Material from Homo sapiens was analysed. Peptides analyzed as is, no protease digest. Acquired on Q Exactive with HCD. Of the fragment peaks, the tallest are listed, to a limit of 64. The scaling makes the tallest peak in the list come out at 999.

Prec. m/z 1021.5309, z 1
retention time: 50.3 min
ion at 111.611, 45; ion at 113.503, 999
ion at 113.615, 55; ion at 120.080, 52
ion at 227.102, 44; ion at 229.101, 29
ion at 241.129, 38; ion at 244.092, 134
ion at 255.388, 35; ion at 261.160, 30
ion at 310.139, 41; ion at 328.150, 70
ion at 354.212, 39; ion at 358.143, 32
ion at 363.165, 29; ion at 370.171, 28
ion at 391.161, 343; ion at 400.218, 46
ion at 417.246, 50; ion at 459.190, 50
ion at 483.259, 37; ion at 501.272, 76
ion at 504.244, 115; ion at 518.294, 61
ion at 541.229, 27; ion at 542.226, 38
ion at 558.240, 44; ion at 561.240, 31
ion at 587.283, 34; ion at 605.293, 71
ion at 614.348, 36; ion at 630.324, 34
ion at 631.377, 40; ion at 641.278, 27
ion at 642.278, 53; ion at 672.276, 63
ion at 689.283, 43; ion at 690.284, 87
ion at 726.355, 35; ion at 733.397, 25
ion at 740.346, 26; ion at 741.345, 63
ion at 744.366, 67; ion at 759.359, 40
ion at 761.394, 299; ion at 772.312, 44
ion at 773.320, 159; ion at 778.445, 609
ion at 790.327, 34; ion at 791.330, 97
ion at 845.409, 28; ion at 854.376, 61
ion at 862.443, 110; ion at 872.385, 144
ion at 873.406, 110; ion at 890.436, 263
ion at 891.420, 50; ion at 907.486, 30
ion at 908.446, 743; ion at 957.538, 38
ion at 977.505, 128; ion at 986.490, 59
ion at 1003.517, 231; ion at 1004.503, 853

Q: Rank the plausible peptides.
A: NEFLTREL
Conf.: 99%

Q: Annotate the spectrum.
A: immonium F at 120.080; b2 at 244.092; internal FL at 261.160; a3 at 363.165; b3 at 391.161; y3 at 417.246; b4 at 504.244; y4 at 518.294; b5-18 at 587.283; b5 at 605.293; y5-17 at 614.348; y5 at 631.377; a6 at 733.397; b6-17 at 744.366; b6 at 761.394; y6 at 778.445; a7 at 862.443; b7-17 at 873.406; b7 at 890.436; y7 at 907.486; prec-18 at 1003.517; prec-17 at 1004.503

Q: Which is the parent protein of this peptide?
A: Small ribosomal subunit protein uS3 (RPS3, P23396), residues 22 to 29.

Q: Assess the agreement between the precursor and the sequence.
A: Calculated m/z 1021.5313 implies an error of -0.4 ppm.

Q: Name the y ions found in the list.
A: y3, y4, y5, y6 and y7.

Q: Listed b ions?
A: b2, b3, b4, b5, b6 and b7.